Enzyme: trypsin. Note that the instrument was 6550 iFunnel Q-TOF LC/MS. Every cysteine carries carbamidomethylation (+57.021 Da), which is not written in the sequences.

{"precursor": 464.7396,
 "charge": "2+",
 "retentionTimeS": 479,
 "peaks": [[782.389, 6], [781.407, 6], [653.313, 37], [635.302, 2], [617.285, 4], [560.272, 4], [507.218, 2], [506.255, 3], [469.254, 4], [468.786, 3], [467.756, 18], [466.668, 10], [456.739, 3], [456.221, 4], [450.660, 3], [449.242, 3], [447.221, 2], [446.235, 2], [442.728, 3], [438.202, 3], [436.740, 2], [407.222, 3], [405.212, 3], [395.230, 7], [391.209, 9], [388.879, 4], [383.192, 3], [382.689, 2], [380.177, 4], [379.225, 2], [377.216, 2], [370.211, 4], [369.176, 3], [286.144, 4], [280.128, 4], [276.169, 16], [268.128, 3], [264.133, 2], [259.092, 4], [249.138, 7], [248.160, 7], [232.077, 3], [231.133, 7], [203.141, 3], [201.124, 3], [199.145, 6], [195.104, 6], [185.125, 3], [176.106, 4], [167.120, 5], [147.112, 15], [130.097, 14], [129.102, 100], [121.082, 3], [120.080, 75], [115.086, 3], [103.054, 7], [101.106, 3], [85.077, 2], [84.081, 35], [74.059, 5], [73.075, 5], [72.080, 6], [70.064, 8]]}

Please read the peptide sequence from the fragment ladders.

Converting the precursor at m/z 464.7396 (2+) to neutral mass gives 927.465 Da.

We read the y series from the C-terminus, starting from water plus a proton (19.018):
y1 147.112: +128.094 = K
y2 248.160: +101.048 = T
y3 395.230: +147.070 = F
y5 653.313: +258.083 = a gap consistent with E + E
y6 781.407: +128.094 = K
Gap from the last y ion to MH+: 147.06 = F

b-ion ladder, read starting at the N-terminus, from a single proton (1.007):
b2 276.169: +275.162 = a gap (could be F + K, in either order)
b3 405.212: +129.043 = E

Across the two ladders, b 405.212 to the complement of y 395.230: 129.04 = E

The matched peptide is FKEEFTK, calculated mass 927.470 Da.

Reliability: 99%
Ion assignments:
74.059	imm. T
84.081	imm. K-NH3
101.106	imm. K
120.080	imm. F
121.082	imm. F 13C
129.102	y1-H2O
147.112	y1
231.133	y2-NH3
248.160	y2
276.169	b2
377.216	a3
382.689	b6-H2O(2+)
391.209	y6(2+)
395.230	y3
405.212	b3
456.221	prec-NH3(2+)
506.255	y4-H2O
635.302	y5-H2O
653.313	y5
781.407	y6